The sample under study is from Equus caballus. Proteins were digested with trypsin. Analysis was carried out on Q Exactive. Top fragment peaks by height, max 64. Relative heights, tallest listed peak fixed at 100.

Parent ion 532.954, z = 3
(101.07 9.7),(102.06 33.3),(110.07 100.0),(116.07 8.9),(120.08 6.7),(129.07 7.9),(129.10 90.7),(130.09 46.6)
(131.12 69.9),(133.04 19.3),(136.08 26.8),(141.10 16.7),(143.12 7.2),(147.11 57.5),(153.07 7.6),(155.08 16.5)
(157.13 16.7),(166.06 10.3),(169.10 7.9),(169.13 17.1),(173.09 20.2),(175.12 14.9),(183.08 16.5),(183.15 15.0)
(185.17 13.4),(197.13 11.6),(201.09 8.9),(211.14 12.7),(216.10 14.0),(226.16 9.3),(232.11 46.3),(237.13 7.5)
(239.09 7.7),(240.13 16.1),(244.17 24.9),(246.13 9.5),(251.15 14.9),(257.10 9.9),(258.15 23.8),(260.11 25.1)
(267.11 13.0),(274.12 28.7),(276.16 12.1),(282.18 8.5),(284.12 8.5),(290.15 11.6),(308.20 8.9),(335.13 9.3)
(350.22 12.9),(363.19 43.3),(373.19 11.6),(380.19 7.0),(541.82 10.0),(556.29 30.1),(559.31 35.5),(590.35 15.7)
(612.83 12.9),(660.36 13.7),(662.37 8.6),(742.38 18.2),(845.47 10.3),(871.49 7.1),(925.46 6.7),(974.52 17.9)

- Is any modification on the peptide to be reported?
  Yes, as follows: carbamidomethylation on C2 and carbamidomethylation on K7.

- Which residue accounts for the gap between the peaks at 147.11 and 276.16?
  The residue matching the gap of 129.05 is glutamate (E), residue mass 129.04.

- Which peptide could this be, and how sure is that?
  LC(+57.02)VLHEK(+57.02)TPVSEK (high)

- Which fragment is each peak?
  [(102.06, "imm. E"), (110.07, "imm. H"), (129.10, "y1-H2O"), (130.09, "y1-NH3"), (133.04, "imm. C(cam)"), (147.11, "y1"), (173.09, "y3-H2O²⁺"), (246.13, "a2"), (258.15, "y2-H2O"), (274.12, "b2"), (276.16, "y2"), (350.22, "internal VLH"), (363.19, "y3"), (373.19, "b3"), (380.19, "internal LHE"), (556.29, "y9²⁺"), (559.31, "y5"), (612.83, "y10²⁺"), (660.36, "y6"), (662.37, "y11²⁺"), (742.38, "y12²⁺"), (845.47, "y7"), (974.52, "y8")]

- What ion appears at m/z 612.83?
  m/z 612.83: y10²⁺, the last 10 residues (LHEKTPVSEK), charge 2+.

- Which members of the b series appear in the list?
  b2 and b3.